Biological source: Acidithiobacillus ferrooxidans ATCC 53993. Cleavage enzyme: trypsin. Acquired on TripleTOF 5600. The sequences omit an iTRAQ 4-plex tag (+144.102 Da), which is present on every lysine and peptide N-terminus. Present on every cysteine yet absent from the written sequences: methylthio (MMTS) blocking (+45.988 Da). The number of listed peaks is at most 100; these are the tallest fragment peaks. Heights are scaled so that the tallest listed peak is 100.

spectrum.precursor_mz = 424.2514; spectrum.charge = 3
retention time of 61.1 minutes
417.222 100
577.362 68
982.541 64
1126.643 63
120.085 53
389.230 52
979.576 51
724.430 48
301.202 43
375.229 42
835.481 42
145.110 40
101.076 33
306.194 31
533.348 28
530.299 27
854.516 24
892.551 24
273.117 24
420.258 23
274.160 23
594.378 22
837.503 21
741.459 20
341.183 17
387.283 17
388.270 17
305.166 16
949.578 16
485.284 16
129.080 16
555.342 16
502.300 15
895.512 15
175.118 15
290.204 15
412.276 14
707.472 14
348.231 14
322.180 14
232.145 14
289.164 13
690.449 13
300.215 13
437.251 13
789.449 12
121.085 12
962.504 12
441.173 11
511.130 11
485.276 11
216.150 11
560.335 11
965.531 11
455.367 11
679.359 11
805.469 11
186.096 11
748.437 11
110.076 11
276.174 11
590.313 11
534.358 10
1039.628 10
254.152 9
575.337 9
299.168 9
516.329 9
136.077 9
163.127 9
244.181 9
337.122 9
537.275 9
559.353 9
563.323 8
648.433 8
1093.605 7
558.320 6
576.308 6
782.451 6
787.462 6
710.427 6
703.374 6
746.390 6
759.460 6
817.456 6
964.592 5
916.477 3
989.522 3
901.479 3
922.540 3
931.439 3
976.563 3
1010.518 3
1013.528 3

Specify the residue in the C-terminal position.
It is phenylalanine (F).

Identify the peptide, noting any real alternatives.
SGQIFKRF (0.99)

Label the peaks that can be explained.
y3	594.378
y4	741.459
y7	1039.628
b1	232.145
b2	289.164
b3	417.222
b4	530.299
b6	949.578
y2-NH3	305.166
y3-NH3	577.362
y4-NH3	724.430
y5-NH3	837.503
a3	389.230
intact tag	145.110

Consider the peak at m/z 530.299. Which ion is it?
It is b4 at m/z 530.299: the first 4 residues (SGQI), charge 1+.

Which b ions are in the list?
b1, b2, b3, b4 and b6.

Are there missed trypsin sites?
missed=2; after K6 and R7.